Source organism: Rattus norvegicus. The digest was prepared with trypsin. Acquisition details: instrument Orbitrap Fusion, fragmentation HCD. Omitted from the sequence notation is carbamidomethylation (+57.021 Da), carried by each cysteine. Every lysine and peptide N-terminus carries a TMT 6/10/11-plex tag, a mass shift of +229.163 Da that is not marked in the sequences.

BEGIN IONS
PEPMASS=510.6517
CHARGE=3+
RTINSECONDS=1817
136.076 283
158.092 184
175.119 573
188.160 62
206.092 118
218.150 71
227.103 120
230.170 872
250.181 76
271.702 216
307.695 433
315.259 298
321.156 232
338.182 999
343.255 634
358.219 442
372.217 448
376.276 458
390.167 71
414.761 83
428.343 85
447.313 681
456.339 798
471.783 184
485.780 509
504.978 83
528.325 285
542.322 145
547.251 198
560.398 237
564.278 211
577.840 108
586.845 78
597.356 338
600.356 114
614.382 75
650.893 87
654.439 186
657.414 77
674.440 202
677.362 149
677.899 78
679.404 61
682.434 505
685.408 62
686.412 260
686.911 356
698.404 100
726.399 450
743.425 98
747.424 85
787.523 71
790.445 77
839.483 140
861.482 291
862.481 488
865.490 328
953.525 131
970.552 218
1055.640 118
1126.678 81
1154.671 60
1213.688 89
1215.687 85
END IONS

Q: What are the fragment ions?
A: y1 = 376.276, y2 = 447.313, y3 = 560.398, y4 = 674.440, y5 = 787.523, b1 = 343.255, b2²⁺ = 250.181, b3 = 614.382, b3²⁺ = 307.695, b4 = 743.425, b4²⁺ = 372.217, b6 = 970.552, b6²⁺ = 485.780, b7²⁺ = 542.322, b8 = 1154.671, b8²⁺ = 577.840, y4-NH3 = 657.414, b3-NH3 = 597.356, b4-NH3 = 726.399, b5-NH3 = 839.483, b6-NH3 = 953.525, a1 = 315.259, a8 = 1126.678, precursor-NH3³⁺ = 504.978, cleaved tag = 230.170

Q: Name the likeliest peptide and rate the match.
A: LRDEINLAK
Match confidence: 0.99

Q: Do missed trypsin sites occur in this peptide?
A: The number of missed sites is 1: after R2.